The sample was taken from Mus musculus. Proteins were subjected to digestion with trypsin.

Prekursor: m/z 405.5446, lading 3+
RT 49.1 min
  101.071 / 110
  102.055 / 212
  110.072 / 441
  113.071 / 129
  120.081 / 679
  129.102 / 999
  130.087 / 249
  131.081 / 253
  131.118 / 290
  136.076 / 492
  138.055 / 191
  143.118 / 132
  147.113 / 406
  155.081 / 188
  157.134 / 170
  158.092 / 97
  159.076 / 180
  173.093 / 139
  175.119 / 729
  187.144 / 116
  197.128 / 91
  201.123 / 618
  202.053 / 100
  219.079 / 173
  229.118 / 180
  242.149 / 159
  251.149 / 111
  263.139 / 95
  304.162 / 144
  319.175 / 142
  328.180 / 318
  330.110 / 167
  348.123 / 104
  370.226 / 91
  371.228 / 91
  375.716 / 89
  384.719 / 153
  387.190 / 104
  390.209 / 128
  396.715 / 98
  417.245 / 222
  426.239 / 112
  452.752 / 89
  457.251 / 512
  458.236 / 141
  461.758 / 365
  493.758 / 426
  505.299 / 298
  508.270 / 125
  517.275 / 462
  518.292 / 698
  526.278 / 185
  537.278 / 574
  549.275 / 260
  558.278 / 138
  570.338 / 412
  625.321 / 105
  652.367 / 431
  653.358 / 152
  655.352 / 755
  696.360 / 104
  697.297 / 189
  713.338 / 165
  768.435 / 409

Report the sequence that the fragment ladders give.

Charge 3+ and m/z 405.5446 put the neutral mass of the precursor at 1213.612 Da.

Here is the y series, read from the C-terminus and starting from water plus a proton (19.018):
y1 175.119: +156.101 = R
y2 304.162: +129.043 = E
y3 417.245: +113.083 = L/I
y4 518.292: +101.047 = T
y5 655.352: +137.060 = H
y6 768.435: +113.083 = L/I
From the end of the y ladder to the whole peptide (MH+): 446.18 = a gap of unknown composition

Sequence with mass gaps: [gap 446.18]LHTLER. Mass does not tell L from I, so L stands for either.

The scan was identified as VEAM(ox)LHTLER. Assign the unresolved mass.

VEAM(ox) weighs 446.184, for the gap of 446.18.
Peptide mass: 1213.613 Da (calculated).

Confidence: firm
Fragment matches:
ion	m/z
Imm-E	102.055
Imm-H	110.072
y1-NH3	158.092
y1	175.119
a2	201.123
b2	229.118
y2	304.162
y5-H2O 2+	319.175
y5 2+	328.180
internal-EAM(ox)-H2O	330.110
internal-EAM(ox)	348.123
y6-H2O 2+	375.716
y6 2+	384.719
y3	417.245
y7-CH4SO 2+	426.239
y7 2+	458.236
y8-CH4SO 2+	461.758
y8 2+	493.758
y4	518.292
y9-CH4SO 2+	526.278
y9-H2O 2+	549.275
y9 2+	558.278
y5	655.352
y6	768.435